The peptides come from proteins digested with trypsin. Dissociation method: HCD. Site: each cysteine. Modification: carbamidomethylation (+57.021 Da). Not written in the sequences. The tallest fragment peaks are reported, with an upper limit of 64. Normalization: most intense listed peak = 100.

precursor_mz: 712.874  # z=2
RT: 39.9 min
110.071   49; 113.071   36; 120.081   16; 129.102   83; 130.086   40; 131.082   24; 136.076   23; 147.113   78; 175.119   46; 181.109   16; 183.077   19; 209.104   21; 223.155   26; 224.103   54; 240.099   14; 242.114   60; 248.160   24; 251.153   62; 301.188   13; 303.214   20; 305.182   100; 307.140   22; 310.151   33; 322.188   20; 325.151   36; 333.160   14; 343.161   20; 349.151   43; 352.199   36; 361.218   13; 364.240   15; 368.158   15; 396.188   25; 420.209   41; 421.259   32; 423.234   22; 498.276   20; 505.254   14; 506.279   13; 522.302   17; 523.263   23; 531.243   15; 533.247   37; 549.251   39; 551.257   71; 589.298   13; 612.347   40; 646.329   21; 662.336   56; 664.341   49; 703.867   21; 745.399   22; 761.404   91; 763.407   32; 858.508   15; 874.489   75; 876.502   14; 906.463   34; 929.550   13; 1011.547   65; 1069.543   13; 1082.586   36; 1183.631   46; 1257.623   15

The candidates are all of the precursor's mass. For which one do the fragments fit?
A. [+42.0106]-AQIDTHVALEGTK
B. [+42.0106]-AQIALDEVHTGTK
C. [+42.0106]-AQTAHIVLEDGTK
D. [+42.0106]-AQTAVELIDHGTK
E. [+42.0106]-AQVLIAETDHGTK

Which one? C, [+42.0106]-AQTAHIVLEDGTK. Matched b and y ions stand at 6 for A, 6 for B, 19 for C, 10 for D and 6 for E.

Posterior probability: 0.99
Labelled peaks: 147.113: y1, 248.160: y2, 305.182: y3, 420.209: y4, 549.251: y5, 662.336: y6, 761.404: y7, 874.489: y8, 1011.547: y9, 506.279: y9²⁺, 1082.586: y10, 1183.631: y11, 242.114: b2, 343.161: b3, 551.257: b5, 664.341: b6, 763.407: b7, 876.502: b8, 589.298: b11²⁺, 129.102: y1-H2O, 130.086: y1-NH3, 531.243: y5-H2O, 224.103: b2-H2O, 325.151: b3-H2O, 396.188: b4-H2O, 533.247: b5-H2O, 646.329: b6-H2O, 745.399: b7-H2O, 523.263: a5, 703.867: precursor-H2O²⁺, 181.109: internal AH-CO, 209.104: internal AH, 223.155: internal HI-CO, 251.153: internal HI, 310.151: internal TAH, 322.188: internal AHI, 421.259: internal AHIV, 423.234: internal TAHI, 110.071: imm. H